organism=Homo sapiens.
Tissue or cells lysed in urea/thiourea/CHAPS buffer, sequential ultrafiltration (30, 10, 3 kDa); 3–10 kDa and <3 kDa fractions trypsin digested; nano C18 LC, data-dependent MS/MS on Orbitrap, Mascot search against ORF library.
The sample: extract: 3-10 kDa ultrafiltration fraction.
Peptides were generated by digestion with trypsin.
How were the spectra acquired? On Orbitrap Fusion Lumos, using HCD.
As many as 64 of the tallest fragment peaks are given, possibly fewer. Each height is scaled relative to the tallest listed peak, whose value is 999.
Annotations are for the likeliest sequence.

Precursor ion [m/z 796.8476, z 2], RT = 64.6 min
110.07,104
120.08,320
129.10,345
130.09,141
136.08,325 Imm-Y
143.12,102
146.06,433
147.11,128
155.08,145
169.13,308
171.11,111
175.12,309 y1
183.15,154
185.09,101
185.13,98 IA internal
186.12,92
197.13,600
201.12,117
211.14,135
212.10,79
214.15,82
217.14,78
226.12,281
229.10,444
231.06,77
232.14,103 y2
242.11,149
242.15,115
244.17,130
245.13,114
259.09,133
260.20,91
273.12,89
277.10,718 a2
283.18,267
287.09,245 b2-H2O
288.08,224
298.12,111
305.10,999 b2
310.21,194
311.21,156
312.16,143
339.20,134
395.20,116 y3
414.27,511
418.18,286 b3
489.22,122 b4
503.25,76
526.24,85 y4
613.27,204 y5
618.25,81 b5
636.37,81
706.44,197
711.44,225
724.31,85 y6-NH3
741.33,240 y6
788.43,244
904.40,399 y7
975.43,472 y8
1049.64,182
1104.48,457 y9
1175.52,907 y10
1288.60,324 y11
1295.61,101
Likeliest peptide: (+26.02)-MM(+15.99)IAEAYQSMYGR
Estimated confidence: 70%
Other candidates: (+26.02)-M(+15.99)MIAEAYQSMYGR [15%]
Taxon: Homo sapiens
Precursor neutral mass: 1591.681 Da